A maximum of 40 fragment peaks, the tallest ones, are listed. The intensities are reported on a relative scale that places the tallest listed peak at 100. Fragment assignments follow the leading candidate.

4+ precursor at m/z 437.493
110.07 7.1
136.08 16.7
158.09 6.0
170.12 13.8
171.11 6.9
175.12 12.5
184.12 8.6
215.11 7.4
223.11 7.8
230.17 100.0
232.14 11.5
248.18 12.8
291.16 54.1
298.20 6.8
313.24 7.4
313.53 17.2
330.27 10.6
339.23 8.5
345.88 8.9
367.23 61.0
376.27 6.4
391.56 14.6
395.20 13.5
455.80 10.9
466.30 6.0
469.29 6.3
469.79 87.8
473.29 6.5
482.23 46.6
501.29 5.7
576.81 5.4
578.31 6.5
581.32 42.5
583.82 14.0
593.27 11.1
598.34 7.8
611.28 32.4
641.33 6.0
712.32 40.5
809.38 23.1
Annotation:
m/z 175.12: y(1) +R
m/z 232.14: y(2) +G
m/z 395.20: y(3) +Y
m/z 482.23: y(4) +S
m/z 611.28: y(5) +E
m/z 712.32: y(6) +T
m/z 809.38: y(7) +P
m/z 583.82: y(8) 2+ +K[TMT6plex]
m/z 641.33: y(9) 2+ +D
m/z 367.23: b(1) +[TMT6plex]-H
m/z 184.12: b(1) 2+
m/z 466.30: b(2) +V
m/z 581.32: b(3) +D
m/z 291.16: b(3) 2+
m/z 469.79: b(4) 2+ +K[TMT6plex]
m/z 313.53: b(4) 3+
m/z 345.88: b(5) 3+ +P
m/z 158.09: y(1)-NH3
m/z 215.11: y(2)-NH3
m/z 593.27: y(5)-H2O
m/z 339.23: a(1)
m/z 473.29: int DK[TMT6plex]
m/z 110.07: immonium H
m/z 136.08: immonium Y
m/z 230.17: cleaved tag
Possible sequences:
1. [TMT6plex]-HVDK[TMT6plex]PTESYGR (confident, 99%)
Monoisotopic mass: 1745.9466 Da
Matched intensity: 83%
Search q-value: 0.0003
Species: Chaetomium thermophilum
Residues the ladder does not order: none

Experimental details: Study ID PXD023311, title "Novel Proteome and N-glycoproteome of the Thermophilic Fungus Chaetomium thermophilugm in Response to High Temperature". The sample was prepared from Thermochaetoides thermophila. Conditions of this sample: strain: CGMCC 3.17990; material: mycelium; medium: CCM medium; time: 3 days growth; temperature: 30, 50 and 55 °C mixed in one TMT set; fraction: 1. Protease used: trypsin. Fragment spectra were generated by HCD and measured on Q Exactive Plus.